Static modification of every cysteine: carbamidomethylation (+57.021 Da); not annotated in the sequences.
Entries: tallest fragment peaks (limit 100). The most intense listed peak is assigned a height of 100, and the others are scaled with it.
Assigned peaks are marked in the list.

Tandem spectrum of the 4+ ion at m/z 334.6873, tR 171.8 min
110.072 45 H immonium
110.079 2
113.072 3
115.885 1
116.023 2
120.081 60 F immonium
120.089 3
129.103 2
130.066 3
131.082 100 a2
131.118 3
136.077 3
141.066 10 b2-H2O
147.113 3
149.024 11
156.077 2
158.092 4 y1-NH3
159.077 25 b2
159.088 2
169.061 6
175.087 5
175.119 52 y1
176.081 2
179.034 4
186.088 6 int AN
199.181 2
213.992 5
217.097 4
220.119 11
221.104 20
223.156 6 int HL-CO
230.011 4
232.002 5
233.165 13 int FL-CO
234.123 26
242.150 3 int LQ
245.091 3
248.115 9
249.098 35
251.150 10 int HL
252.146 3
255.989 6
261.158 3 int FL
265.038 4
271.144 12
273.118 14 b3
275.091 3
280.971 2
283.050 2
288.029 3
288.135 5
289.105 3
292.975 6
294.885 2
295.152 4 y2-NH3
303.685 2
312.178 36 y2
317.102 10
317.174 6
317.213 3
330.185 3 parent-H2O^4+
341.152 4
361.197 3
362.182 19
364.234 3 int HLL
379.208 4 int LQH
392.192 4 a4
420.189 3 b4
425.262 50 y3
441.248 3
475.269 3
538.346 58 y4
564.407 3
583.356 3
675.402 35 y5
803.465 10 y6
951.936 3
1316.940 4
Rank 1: SANFLQHLLHR
Reliability: 0.99
Other candidates: none
Chemical formula: C60H94N20O15; Monoisotopic mass: 1334.7208 Da; Matched intensity: 65%; Organism: Homo sapiens

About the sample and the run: Species sampled: Homo sapiens. Conditions of this sample: strain: HEK293T; material: cells; method: Q Exactive, data-dependent MS/MS. Proteolytic enzyme: trypsin. The spectra were recorded with HCD fragmentation.